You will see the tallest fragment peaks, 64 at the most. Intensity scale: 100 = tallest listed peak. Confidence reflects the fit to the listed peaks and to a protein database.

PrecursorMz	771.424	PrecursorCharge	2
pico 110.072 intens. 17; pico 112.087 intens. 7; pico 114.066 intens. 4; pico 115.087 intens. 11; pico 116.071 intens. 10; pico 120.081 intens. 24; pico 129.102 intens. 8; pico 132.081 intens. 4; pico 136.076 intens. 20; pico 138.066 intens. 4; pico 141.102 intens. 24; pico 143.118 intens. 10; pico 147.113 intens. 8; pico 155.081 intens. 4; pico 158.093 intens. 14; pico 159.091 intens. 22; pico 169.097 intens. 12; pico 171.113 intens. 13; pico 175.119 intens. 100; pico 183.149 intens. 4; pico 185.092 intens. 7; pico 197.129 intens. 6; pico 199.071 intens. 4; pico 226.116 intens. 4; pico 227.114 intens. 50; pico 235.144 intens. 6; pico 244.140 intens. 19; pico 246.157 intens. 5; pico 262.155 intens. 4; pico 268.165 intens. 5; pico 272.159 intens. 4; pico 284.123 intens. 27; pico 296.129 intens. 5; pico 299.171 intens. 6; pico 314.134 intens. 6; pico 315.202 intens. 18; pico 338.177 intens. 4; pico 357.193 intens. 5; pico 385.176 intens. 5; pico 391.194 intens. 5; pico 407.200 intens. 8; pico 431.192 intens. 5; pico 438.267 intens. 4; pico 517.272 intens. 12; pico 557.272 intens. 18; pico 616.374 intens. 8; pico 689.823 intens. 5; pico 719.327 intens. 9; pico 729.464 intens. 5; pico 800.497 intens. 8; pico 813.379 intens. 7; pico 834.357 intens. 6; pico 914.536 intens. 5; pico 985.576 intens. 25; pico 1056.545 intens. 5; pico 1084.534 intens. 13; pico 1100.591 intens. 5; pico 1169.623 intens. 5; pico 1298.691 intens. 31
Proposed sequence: SRPTDANALSALVAR
Probability: 99%
Mods: none
Formula: C64H112N22O22
Intensity explained: 53%
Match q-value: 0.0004
Precursor neutral mass: 1540.833 Da
Order taken from the database: S1-R2, P3-T4, S10-A11, L12-V13
Annotated peaks:
pico 110.072 intens. 17 = unassigned; pico 112.087 intens. 7 = imm(R-NH3); pico 114.066 intens. 4 = unassigned; pico 115.087 intens. 11 = unassigned; pico 116.071 intens. 10 = unassigned; pico 120.081 intens. 24 = unassigned; pico 129.102 intens. 8 = unassigned; pico 132.081 intens. 4 = unassigned; pico 136.076 intens. 20 = unassigned; pico 138.066 intens. 4 = unassigned; pico 141.102 intens. 24 = unassigned; pico 143.118 intens. 10 = internal-VA-CO; pico 147.113 intens. 8 = unassigned; pico 155.081 intens. 4 = unassigned; pico 158.093 intens. 14 = y1-NH3+; pico 159.091 intens. 22 = unassigned; pico 169.097 intens. 12 = unassigned; pico 171.113 intens. 13 = internal-VA; pico 175.119 intens. 100 = y1+; pico 183.149 intens. 4 = unassigned; pico 185.092 intens. 7 = unassigned; pico 197.129 intens. 6 = unassigned; pico 199.071 intens. 4 = unassigned; pico 226.116 intens. 4 = unassigned; pico 227.114 intens. 50 = b2-NH3+; pico 235.144 intens. 6 = unassigned; pico 244.140 intens. 19 = b2+; pico 246.157 intens. 5 = y2+; pico 262.155 intens. 4 = unassigned; pico 268.165 intens. 5 = unassigned; pico 272.159 intens. 4 = internal-ALS; pico 284.123 intens. 27 = unassigned; pico 296.129 intens. 5 = unassigned; pico 299.171 intens. 6 = internal-NAL; pico 314.134 intens. 6 = internal-PTD; pico 315.202 intens. 18 = unassigned; pico 338.177 intens. 4 = unassigned; pico 357.193 intens. 5 = unassigned; pico 385.176 intens. 5 = unassigned; pico 391.194 intens. 5 = unassigned; pico 407.200 intens. 8 = b8++; pico 431.192 intens. 5 = unassigned; pico 438.267 intens. 4 = unassigned; pico 517.272 intens. 12 = unassigned; pico 557.272 intens. 18 = b5+; pico 616.374 intens. 8 = y6+; pico 689.823 intens. 5 = unassigned; pico 719.327 intens. 9 = unassigned; pico 729.464 intens. 5 = y7+; pico 800.497 intens. 8 = y8+; pico 813.379 intens. 7 = b8+; pico 834.357 intens. 6 = unassigned; pico 914.536 intens. 5 = y9+; pico 985.576 intens. 25 = y10+; pico 1056.545 intens. 5 = a11+; pico 1084.534 intens. 13 = b11+; pico 1100.591 intens. 5 = y11+; pico 1169.623 intens. 5 = unassigned; pico 1298.691 intens. 31 = y13+

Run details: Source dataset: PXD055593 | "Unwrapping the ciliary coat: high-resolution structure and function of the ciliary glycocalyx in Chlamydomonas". This sample is of Chlamydomonas reinhardtii origin. Experimental condition: strain: M32; genotype: wild type; material: isolated cilia. The peptides come from proteins digested with trypsin. The spectra come from Q Exactive HF, and fragmentation was by HCD.